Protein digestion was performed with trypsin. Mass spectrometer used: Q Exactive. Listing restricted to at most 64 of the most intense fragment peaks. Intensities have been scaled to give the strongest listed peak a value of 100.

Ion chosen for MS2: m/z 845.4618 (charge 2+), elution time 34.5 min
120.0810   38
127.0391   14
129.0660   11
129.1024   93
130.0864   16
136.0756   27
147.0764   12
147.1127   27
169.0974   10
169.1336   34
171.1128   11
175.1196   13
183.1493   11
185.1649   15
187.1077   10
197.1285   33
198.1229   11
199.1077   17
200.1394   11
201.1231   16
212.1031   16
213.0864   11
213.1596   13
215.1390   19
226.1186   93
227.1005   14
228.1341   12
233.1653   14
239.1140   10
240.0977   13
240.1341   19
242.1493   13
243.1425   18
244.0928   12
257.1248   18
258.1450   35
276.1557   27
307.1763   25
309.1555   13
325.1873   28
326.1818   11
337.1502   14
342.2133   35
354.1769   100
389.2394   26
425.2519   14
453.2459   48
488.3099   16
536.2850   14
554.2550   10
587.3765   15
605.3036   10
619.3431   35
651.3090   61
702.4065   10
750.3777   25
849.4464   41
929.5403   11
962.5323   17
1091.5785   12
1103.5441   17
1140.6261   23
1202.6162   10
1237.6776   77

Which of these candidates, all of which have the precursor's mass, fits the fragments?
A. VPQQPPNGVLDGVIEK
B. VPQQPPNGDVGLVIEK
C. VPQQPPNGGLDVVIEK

Option C: VPQQPPNGGLDVVIEK. In terms of matched b and y ions, the counts are 12 for A, 12 for B and 14 for C.

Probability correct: 0.99
Fragment matches: y1 = 147.1127 | y2 = 276.1557 | y3 = 389.2394 | y4 = 488.3099 | y5 = 587.3765 | y6 = 702.4065 | y11 = 1140.6261 | y12 = 1237.6776 | y12^2 = 619.3431 | b2 = 197.1285 | b3 = 325.1873 | b4 = 453.2459 | b11 = 1103.5441 | b12 = 1202.6162 | y1-H2O = 129.1024 | y1-NH3 = 130.0864 | y2-H2O = 258.1450 | b3-H2O = 307.1763 | a2 = 169.1336 | a4 = 425.2519 | internal-GGL = 228.1341 | internal-PPN = 309.1555 | internal-PQQ = 354.1769 | internal-PPNGGL = 536.2850 | internal-PNGGLD = 554.2550